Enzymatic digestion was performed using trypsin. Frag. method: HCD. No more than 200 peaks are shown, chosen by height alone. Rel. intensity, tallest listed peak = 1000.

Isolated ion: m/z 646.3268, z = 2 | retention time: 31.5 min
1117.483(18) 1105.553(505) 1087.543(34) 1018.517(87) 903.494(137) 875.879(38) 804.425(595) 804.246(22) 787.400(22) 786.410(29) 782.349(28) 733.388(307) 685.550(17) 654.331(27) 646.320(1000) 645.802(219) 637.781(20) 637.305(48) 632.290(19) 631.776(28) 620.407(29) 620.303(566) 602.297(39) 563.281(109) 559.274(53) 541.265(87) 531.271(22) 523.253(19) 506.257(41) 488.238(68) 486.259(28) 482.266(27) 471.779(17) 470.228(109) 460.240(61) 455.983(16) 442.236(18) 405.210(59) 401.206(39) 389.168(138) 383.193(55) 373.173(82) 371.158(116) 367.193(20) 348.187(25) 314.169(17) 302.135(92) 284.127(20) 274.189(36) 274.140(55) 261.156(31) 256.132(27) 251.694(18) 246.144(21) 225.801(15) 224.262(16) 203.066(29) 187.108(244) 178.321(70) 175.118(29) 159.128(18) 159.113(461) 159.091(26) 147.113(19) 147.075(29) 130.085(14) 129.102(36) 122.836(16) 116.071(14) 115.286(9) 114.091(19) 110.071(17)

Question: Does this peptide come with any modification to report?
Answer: Nope.

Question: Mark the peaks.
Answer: 129.102 (y1-H2O) | 130.085 (y1-NH3) | 147.113 (y1) | 159.113 (a2) | 187.108 (b2) | 203.066 (internal SD) | 246.144 (a3) | 256.132 (b3-H2O) | 261.156 (y2) | 274.140 (b3) | 284.127 (internal VSD-H2O) | 302.135 (internal VSD) | 348.187 (y3) | 367.193 (y8²⁺) | 371.158 (b4-H2O) | 373.173 (internal SDVA) | 389.168 (b4) | 401.206 (internal VSDV) | 405.210 (y4) | 460.240 (a5) | 470.228 (b5-H2O) | 488.238 (b5) | 506.257 (y5) | 541.265 (b6-H2O) | 559.274 (b6) | 563.281 (y6) | 602.297 (y7-H2O) | 620.303 (y7) | 733.388 (y8) | 786.410 (b9) | 787.400 (y9-NH3) | 804.425 (y9) | 903.494 (y10) | 1018.517 (y11) | 1087.543 (y12-H2O) | 1105.553 (y12)

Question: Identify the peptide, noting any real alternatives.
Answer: {"SVSDVAIGGTGSNK": "99%"}

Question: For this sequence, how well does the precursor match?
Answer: The mass error is -1.9 ppm, as the calculated m/z is 646.3281.

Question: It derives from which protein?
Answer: Ribosomal protein (AAT19DRAFT_14200, A0A2T0AAZ1, Rhodotorula toruloides), residues 490 to 503; the same sequence is also encoded elsewhere (other genes: 2).

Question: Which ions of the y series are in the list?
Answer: y1, y2, y3, y4, y5, y6, y7, y8, y9, y10, y11 and y12.

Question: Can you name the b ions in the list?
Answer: b2, b3, b4, b5, b6 and b9.